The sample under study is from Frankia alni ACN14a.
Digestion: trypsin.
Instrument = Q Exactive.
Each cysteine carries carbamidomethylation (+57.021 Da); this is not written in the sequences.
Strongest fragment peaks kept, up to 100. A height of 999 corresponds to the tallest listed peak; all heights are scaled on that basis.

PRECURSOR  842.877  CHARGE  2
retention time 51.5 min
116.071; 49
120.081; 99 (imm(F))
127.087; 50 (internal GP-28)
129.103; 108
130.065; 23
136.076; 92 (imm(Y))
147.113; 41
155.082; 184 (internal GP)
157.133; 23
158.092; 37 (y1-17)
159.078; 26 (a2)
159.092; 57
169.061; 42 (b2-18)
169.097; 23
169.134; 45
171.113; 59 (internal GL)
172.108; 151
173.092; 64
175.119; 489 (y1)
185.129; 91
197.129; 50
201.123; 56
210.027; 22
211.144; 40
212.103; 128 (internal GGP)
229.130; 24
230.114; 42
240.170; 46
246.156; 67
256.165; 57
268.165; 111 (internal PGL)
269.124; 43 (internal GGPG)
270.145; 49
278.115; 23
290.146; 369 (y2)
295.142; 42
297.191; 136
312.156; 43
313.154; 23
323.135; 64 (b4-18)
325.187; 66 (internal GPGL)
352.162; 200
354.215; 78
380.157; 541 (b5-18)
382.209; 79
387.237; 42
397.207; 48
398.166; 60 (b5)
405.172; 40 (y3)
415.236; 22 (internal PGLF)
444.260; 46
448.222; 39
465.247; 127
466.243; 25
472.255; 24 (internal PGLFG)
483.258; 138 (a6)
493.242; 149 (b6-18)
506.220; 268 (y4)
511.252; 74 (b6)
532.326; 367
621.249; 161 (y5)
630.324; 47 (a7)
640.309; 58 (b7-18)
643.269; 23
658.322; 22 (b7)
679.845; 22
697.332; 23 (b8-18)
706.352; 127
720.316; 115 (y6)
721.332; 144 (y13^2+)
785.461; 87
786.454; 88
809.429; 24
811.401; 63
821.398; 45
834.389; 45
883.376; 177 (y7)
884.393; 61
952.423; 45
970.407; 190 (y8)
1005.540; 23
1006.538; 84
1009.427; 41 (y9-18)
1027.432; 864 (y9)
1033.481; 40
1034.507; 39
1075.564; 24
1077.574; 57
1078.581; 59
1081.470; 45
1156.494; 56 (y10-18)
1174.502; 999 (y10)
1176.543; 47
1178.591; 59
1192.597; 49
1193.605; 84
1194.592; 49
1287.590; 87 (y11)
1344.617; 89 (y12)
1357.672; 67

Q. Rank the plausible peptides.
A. {"EGGPGLFGSYVDTDDR": 0.99}

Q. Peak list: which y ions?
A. y1, y2, y3, y4, y5, y6, y7, y8, y9, y10, y11, y12 and y13.

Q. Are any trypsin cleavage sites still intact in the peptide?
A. None were missed.